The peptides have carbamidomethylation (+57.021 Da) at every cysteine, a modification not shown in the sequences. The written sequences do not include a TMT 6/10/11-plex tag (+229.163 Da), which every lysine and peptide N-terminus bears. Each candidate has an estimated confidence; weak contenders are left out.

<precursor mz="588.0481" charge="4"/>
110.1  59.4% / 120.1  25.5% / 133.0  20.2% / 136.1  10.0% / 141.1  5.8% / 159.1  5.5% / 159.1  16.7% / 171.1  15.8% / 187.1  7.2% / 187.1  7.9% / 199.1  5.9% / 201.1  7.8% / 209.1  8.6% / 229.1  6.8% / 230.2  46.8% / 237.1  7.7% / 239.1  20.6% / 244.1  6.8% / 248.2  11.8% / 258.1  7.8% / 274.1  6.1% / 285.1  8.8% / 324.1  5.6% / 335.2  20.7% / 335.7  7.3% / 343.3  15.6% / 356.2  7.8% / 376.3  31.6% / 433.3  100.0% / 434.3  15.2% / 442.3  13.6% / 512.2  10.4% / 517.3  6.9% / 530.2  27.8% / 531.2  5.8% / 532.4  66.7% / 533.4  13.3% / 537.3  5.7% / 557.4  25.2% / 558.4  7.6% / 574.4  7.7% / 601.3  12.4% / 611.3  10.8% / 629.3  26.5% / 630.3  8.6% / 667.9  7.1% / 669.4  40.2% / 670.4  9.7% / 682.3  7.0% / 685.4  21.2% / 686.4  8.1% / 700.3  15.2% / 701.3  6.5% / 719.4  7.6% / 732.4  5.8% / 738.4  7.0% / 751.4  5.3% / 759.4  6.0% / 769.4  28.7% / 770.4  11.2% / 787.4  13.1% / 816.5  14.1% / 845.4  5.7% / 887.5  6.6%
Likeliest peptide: VEPGGFALNDRM(ox)M(ox)LT(ph)K
ID confidence: high
Theoretical neutral mass: 2348.1675 Da
Precursor error: -1.8 ppm
Order not shown by the fragments: V1-G5, L8-L14
Peaks accounted for: 120.1 (immonium F) | 376.3 (y1) | 512.2 (y10³⁺ or y6-H3PO4²⁺) | 537.3 (b3-H2O) | 557.4 (y2) | 558.4 (y2 isotope) | 669.4 (b5) | 719.4 (y4-H3PO4) | 816.5 (b6) | 887.5 (b7)

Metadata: Sample species: Mus musculus. Sample details: strain: C57BL/6J; material: pancreatic islets. Low-resolution MS/MS; allow 0.5 m/z on fragment masses.